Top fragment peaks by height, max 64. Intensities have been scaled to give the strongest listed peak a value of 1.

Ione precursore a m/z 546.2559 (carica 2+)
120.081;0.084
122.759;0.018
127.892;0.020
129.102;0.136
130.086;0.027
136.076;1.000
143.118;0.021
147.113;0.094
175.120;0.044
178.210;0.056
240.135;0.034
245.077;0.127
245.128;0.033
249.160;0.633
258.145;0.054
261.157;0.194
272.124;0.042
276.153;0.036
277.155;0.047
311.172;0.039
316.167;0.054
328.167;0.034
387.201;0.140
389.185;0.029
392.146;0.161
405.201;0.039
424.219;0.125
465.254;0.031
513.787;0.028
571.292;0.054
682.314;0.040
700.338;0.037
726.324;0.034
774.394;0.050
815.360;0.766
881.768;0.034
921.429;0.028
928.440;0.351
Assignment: YLDEFYNK, probability 0.99
Share of listed intensity explained: 81%
Backbone bonds with an ion: 7 of 7
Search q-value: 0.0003
Source protein: Ubiquitin-conjugating enzyme E2 C (LOC113494417, A0A7E5VK11)
Protein positions: 165-172
Precursor neutral mass: 1090.497 Da
Identified fragments: 120.081: immonium F; 129.102: y1-H2O; 130.086: y1-NH3; 136.076: immonium Y; 147.113: y1; 245.077: int DE; 249.160: a2; 261.157: y2; 277.155: b2; 392.146: int DEF; 424.219: y3; 571.292: y4; 682.314: y5-H2O; 700.338: y5; 815.360: y6; 928.440: y7

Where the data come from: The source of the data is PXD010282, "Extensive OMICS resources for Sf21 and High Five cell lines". Organisms in this study: Spodoptera frugiperda and Trichoplusia ni. Experimental condition: strain: High Five; material: cells; extract: tryptic peptides, high pH reversed-phase prefractionated; method: MaxQuant Andromeda peak list, HCD FTMS. The proteins were cleaved with trypsin. Note that fragments of known charge are reported as if singly charged.